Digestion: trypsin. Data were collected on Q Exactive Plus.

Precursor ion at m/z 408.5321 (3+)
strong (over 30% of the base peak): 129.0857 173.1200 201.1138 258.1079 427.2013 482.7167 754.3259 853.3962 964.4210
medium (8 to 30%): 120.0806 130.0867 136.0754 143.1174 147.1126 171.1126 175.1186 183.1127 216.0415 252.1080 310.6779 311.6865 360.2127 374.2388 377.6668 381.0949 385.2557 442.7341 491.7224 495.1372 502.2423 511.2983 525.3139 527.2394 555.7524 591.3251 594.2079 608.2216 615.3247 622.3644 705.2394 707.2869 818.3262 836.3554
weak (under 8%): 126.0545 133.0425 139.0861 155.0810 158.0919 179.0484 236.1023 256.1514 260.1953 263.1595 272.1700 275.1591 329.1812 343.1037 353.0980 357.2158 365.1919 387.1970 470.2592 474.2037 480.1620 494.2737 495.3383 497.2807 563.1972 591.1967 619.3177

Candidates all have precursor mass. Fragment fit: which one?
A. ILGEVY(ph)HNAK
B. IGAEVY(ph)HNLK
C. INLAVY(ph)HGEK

B fits best. The b and y ion matches total 2 for A, 14 for B and 2 for C.

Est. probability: 99%
Ion assignments:
* 482.72 = y7-18^2
* 754.33 = y5
* 853.40 = y6
* 427.20 = y6^2
* 258.11 = GAE internal
* 964.42 = y7-18
* 147.11 = y1
* 511.30 = y4
* 555.75 = y9^2
* 381.09 = Y(ph)H internal
* 130.09 = y1-17
* 374.24 = y3
* 608.22 = Y(ph)HNL internal
* 594.21 = VY(ph)HN internal
* 495.14 = Y(ph)HN internal
* 136.08 = imm Y
* 171.11 = b2
* 252.11 = HN internal
* 377.67 = y5^2
* 216.04 = imm Y(ph)
* 527.24 = y8^2
* 491.72 = y7^2
* 143.12 = a2
* 260.20 = y2
* 470.26 = b5
* 480.16 = VY(ph)H internal
* 365.19 = HNL internal
* 353.10 = Y(ph)H-28 internal
* 343.10 = VY(ph) internal
* 494.27 = y4-17
* 357.22 = y3-17
* 256.15 = y4^2